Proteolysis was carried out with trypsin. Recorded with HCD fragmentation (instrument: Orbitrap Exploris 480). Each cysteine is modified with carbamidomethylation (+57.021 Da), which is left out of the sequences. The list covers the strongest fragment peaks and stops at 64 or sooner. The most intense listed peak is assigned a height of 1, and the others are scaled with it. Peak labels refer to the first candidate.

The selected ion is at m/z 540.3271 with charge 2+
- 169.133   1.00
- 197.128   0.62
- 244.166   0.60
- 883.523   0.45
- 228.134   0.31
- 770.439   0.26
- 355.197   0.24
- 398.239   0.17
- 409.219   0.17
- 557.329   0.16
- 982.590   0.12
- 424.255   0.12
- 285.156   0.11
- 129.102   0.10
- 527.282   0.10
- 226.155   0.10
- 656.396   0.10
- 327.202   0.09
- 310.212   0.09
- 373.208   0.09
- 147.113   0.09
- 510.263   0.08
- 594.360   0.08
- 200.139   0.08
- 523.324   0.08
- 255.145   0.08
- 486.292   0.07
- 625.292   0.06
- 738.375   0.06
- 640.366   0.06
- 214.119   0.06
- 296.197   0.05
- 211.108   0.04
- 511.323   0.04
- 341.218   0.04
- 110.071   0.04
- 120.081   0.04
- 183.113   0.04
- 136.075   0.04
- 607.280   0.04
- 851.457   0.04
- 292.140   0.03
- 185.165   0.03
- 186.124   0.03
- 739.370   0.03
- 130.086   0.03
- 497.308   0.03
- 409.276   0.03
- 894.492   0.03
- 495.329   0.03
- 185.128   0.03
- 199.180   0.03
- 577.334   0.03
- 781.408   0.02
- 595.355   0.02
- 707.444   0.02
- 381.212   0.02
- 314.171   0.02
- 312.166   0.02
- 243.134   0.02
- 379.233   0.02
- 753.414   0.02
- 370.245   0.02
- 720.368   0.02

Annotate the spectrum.
147.113: y1 +K, 244.166: y2 +P, 373.208: y3 +E, 486.292: y4 +I, 557.329: y5 +A, 656.396: y6 +V, 770.439: y7 +N, 883.523: y8 +I, 982.590: y9 +V, 197.128: b2 +PV, 310.212: b3 +I, 424.255: b4 +N, 523.324: b5 +V, 594.360: b6 +A, 707.444: b7 +I, 129.102: y1-18, 130.086: y1-17, 226.155: y2-18, 355.197: y3-18, 753.414: y7-17, 577.334: b6-17, 169.133: a2, 495.329: a5, 185.128: internal-AI, 186.124: internal-NV-28, 200.139: internal-IN-28, 214.119: internal-NV, 228.134: internal-IN, 243.134: internal-IE, 285.156: internal-NVA, 314.171: internal-AIE, 327.202: internal-VIN, 398.239: internal-INVA

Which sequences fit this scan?
PVINVAIEPK
P(correct): 0.99

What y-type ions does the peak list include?
y1, y2, y3, y4, y5, y6, y7, y8 and y9.

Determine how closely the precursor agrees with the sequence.
theoretical_mz=540.3266; error=+0.9 ppm.

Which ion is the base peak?
The annotation at m/z 169.133 is a2, which stands for the first 2 residues (PV), charge 1+, minus CO.

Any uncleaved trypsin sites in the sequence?
Zero.